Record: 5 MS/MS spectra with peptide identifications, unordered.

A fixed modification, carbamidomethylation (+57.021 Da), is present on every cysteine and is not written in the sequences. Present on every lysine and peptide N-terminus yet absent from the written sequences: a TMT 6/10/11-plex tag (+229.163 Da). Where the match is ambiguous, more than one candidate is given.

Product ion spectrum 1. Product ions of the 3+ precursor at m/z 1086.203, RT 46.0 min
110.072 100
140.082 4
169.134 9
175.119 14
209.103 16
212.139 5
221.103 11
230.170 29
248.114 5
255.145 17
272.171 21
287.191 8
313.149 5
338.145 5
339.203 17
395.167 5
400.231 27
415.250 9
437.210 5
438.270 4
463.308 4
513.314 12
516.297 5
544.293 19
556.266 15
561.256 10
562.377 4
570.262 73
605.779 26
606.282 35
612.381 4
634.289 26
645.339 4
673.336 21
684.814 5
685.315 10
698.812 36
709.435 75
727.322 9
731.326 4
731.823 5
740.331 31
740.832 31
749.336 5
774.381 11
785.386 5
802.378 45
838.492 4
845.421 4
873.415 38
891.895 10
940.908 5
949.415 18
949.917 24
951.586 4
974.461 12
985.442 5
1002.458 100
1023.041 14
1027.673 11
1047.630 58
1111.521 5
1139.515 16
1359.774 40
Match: GQEEEAEHAGETLGDDPSQPLQPVLGAPR [99%]
Residues the ladder does not order: L13-D15, P17-Q19, P20-Q22, G26-A27
Identified fragments:
110.072 immonium H
175.119 y1
209.103 internal HA
230.170 tag ion
255.145 y2-17
272.171 y2
287.191 b1
313.149 internal PSQ
338.145 internal AEH
339.203 internal QPL
395.167 internal EHAG
400.231 y4
415.250 b2
438.270 internal LQPV
513.314 y5
516.297 a3
544.293 b3
561.256 b8-18^2
570.262 b8^2
605.779 b9^2
606.282 b9^2 13C
612.381 y6
634.289 b10^2
645.339 a4
673.336 b4
698.812 b11^2
709.435 y7
740.331 b12-18^2
740.832 b12-18^2 13C
749.336 b12^2
774.381 a5
802.378 b5
845.421 a6
873.415 b6
891.895 b15^2
940.908 b16-17^2
949.415 b16^2
949.917 b16^2 13C
974.461 a7
1002.458 b7
1047.630 y10
1111.521 a8
1139.515 b8
1359.774 y13

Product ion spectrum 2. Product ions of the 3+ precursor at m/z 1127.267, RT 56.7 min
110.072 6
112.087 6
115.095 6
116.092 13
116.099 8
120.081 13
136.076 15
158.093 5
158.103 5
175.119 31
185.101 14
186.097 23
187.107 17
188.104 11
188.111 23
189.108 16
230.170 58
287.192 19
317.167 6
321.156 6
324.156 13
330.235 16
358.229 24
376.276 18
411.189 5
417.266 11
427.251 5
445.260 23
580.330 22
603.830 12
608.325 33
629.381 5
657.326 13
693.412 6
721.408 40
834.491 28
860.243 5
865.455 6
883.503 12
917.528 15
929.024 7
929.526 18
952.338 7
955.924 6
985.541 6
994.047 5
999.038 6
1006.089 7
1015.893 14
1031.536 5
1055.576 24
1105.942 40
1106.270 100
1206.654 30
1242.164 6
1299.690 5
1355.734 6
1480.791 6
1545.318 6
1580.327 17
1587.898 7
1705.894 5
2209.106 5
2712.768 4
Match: GASYLLM[Oxidation]GQVEENRGPILPPESFVVLYR [90%]
Residues the ladder does not order: M7-E12, N13-L18, P19-E21, S22-Y27
Identified fragments:
112.087 immonium R-17
120.081 immonium F
136.076 immonium Y
158.093 y1-17
175.119 y1
230.170 tag ion
287.192 b1
321.156 y2-17
324.156 internal PPE
330.235 a2
358.229 b2
411.189 internal PPES
417.266 a3
427.251 b3-18
445.260 b3
580.330 a4
603.830 y10^2
608.325 b4
657.326 internal PPESFV
693.412 a5
721.408 b5
834.491 b6
883.503 y7
917.528 b7-64
929.024 y16^2
1105.942 parent-64^3
1106.270 parent-64^3 13C
1206.654 y10

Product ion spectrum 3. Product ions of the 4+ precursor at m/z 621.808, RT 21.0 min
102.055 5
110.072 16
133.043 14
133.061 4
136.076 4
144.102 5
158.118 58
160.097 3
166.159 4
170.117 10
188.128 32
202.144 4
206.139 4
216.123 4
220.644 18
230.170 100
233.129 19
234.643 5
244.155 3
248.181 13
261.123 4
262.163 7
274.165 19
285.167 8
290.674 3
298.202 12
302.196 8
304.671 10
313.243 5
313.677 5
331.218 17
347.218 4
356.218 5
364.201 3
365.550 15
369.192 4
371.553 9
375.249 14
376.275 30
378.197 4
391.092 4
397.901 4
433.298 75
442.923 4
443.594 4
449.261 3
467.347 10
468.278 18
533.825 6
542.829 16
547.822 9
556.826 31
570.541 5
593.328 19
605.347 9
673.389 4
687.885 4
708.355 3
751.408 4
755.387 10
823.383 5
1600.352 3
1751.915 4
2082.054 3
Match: THTGEKPYECDDCGK [99%]
Residues the ladder does not order: Y8-E9
Identified fragments:
102.055 immonium E
110.072 immonium H
133.043 immonium C(cam)
136.076 immonium Y
230.170 tag ion
234.643 b2^2
285.167 b3^2
304.671 b4-18^2
313.677 b4^2
331.218 b1
369.192 b5-18^2
371.553 b6^3
376.275 y1
378.197 b5^2
391.092 internal CDD
433.298 y2
468.278 b2
547.822 b6-18^2
556.826 b6^2
593.328 y3
605.347 b7^2
708.355 y4
751.408 b9^2
755.387 b5
823.383 y5

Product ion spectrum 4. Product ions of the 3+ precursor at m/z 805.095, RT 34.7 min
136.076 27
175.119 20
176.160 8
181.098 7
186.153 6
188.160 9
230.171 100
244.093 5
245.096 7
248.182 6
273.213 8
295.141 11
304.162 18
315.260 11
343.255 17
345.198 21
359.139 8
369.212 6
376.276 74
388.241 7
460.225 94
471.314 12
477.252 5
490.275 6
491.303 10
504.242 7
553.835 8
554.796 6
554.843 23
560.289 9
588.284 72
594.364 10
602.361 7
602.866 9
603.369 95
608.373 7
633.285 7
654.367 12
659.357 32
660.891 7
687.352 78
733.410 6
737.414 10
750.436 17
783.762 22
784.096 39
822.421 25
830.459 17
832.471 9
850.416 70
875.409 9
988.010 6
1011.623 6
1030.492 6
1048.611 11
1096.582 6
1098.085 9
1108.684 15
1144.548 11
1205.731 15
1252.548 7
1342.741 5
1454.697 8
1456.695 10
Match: DDQVYPM[Oxidation]NPPKYDK [99%]
Residues the ladder does not order: P6-N8
Identified fragments:
136.076 immonium Y
230.171 tag ion
244.093 internal DQ
245.096 internal PM[Oxidation]
345.198 b1
359.139 internal PM[Oxidation]N
376.276 y1
460.225 b2
491.303 y2
554.843 y5^2
560.289 a3
588.284 b3
594.364 y6-18^2
603.369 y6^2
654.367 y3
659.357 a4
687.352 b4
733.410 internal PKYD
783.762 parent-64^3
784.096 parent-64^3 13C
822.421 a5
830.459 internal PPKYD
850.416 b5
1011.623 y4
1108.684 y5
1144.548 b8-64
1205.731 y6

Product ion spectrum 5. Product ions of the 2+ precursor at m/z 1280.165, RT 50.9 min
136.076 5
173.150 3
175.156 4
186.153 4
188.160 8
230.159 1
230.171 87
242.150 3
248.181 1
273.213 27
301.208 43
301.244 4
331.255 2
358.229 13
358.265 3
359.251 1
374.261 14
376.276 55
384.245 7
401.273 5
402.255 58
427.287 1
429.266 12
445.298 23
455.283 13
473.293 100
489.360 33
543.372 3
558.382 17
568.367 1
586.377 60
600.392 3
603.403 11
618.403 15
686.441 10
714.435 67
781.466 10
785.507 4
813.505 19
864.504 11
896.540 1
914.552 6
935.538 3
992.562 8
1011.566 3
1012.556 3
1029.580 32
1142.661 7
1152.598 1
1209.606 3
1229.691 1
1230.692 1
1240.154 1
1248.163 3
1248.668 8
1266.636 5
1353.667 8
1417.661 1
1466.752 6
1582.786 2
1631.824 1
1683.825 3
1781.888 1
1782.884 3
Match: ATAIQVTDISGGCGAM[Oxidation]YEIK [99%]
Residues the ladder does not order: G11-A15
Identified fragments:
136.076 immonium Y
230.171 tag ion
242.150 internal IQ
273.213 a1
301.208 b1
358.265 y1-18
359.251 y1-17
374.261 a2
376.276 y1
384.245 b2-18
402.255 b2
445.298 a3
455.283 b3-18
473.293 b3
489.360 y2
558.382 a4
568.367 b4-18
586.377 b4
600.392 y3-18
618.403 y3
686.441 a5
714.435 b5
781.466 y4
785.507 a6
813.505 b6
864.504 y5-64
896.540 b7-18
914.552 b7
935.538 y6-64
992.562 y7-64
1011.566 b8-18
1012.556 b8-17
1029.580 b8
1142.661 b9
1152.598 y8-64
1229.691 b10
1230.692 b10 13C
1248.163 parent-64^2
1248.668 parent-64^2 13C
1266.636 y10-64
1353.667 y11-64
1417.661 y11
1466.752 y12-64
1631.824 b15
1781.888 y15-64

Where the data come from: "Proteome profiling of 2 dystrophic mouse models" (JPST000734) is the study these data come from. Origin (species): Mus musculus. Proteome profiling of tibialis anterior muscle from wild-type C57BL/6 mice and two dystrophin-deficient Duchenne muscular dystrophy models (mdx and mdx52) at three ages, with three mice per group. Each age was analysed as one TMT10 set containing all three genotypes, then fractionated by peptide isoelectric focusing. Digestion of the proteins employed trypsin. For these measurements the instrument was Q Exactive and fragmentation was done by HCD.